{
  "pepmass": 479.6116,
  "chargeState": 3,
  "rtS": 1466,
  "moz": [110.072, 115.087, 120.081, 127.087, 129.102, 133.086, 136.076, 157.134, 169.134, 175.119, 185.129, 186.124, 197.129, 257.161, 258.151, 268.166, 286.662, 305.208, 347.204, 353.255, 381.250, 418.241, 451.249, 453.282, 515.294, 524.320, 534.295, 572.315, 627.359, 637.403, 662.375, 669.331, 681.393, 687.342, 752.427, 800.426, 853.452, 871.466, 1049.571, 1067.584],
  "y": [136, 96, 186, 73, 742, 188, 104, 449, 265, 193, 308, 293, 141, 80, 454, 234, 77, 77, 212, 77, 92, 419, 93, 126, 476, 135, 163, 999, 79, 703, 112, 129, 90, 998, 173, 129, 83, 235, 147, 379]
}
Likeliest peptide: IAGKPVAIDGPATAR (high)
Calculated mass: 1435.8147 Da | Precursor error: -1.2 ppm
Peaks accounted for: 157.134 [a2] | 169.134 [int. PV-28] | 175.119 [y1] | 185.129 [b2] | 186.124 [int. GK] | 197.129 [int. PV] | 257.161 [int. AGK] | 258.151 [y5(2+)] | 268.166 [int. PVA] | 286.662 [y6(2+)] | 347.204 [y3] | 381.250 [int. PVAI] | 418.241 [y4] | 515.294 [y5] | 534.295 [y11(2+)] | 572.315 [y6] | 637.403 [b7] | 662.375 [y14(2+)] | 669.331 [y7-18] | 687.342 [y7] | 800.426 [y8] | 853.452 [y9-18] | 871.466 [y9] | 1049.571 [y11-18] | 1067.584 [y11]

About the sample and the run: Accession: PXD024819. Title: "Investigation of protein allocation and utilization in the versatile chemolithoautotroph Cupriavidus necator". The origin of the sample is Cupriavidus necator H16. The sample: strain: H16 (DSM 428); genome: GCA_000009285.2; material: whole cells; setting: chemostat steady state; medium: minimal medium, ammonium limitation (fructose carbon source); dilution rate: 0.25 per hour. The proteins were cleaved with trypsin. Setup: Q Exactive HF, HCD.